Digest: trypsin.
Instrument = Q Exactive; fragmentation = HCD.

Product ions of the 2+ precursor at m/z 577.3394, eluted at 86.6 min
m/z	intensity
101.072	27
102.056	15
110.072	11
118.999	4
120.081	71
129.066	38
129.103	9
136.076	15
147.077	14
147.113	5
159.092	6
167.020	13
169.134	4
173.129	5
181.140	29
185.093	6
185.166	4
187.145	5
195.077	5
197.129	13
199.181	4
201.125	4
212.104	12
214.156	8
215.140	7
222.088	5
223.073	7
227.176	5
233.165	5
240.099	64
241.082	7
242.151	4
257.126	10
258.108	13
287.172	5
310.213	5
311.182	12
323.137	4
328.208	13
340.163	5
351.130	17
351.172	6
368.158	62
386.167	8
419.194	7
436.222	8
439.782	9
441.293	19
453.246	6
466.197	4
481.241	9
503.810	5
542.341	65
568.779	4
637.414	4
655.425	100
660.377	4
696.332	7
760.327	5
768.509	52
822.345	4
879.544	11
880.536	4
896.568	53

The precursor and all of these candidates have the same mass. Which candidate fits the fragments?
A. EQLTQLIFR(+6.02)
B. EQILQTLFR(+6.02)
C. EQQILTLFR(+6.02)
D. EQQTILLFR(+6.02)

C, namely EQQILTLFR(+6.02). For the b and y ions, the match counts are 5 for A, 6 for B, 9 for C and 7 for D.

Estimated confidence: 99%
Assignments:
- Q immonium, 101.072
- a1, 102.056
- F immonium, 120.081
- y1, 181.140
- LT-CO internal, 187.145
- LT-H2O internal, 197.129
- IL-CO internal, 199.181
- QI-CO internal, 214.156
- LT internal, 215.140
- IL internal, 227.176
- b2-H2O, 240.099
- b2-NH3, 241.082
- QI internal, 242.151
- QQ internal, 257.126
- b2, 258.108
- y2-NH3, 311.182
- y2, 328.208
- b3-H2O, 368.158
- b3, 386.167
- y7-H2O(2+), 439.782
- y3, 441.293
- b4-H2O, 481.241
- y8-H2O(2+), 503.810
- y4, 542.341
- y5-H2O, 637.414
- y5, 655.425
- y6, 768.509
- y7-NH3, 879.544
- y7, 896.568